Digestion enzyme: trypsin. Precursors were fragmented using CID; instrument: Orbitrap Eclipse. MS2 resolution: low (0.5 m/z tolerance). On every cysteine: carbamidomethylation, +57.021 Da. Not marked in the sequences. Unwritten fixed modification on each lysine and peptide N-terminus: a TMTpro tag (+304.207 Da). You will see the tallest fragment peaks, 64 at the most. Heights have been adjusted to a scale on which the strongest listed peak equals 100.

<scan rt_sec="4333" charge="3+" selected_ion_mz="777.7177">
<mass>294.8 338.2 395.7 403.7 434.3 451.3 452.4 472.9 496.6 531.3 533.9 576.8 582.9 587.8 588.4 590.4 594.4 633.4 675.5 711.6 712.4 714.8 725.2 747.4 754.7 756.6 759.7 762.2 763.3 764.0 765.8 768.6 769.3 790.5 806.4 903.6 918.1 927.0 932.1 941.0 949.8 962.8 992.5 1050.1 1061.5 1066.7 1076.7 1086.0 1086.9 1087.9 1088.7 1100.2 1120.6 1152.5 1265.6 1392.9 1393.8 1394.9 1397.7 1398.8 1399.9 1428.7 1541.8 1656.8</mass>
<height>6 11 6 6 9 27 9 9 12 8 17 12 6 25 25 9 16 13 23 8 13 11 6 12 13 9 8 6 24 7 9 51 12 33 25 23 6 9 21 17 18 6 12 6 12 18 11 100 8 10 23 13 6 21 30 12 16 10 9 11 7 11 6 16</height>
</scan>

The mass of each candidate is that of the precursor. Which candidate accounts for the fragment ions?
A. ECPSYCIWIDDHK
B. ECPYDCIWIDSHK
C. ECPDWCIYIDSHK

Candidate C: ECPDWCIYIDSHK.

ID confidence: firm, 99%
Peak annotations: 451.3: y1, 588.4: y2, 294.8: y2 2+, 675.5: y3, 338.2: y3 2+, 790.5: y4, 395.7: y4 2+, 903.6: y5, 1066.7: y6, 533.9: y6 2+, 590.4: y7 2+, 949.8: y12 2+, 434.3: b1, 594.4: b2, 806.4: b4, 992.5: b5, 1152.5: b6, 576.8: b6 2+, 1265.6: b7, 633.4: b7 2+, 1428.7: b8, 714.8: b8 2+, 1541.8: b9, 1656.8: b10, 932.1: b12-H2O 2+, 452.4: y1 iso1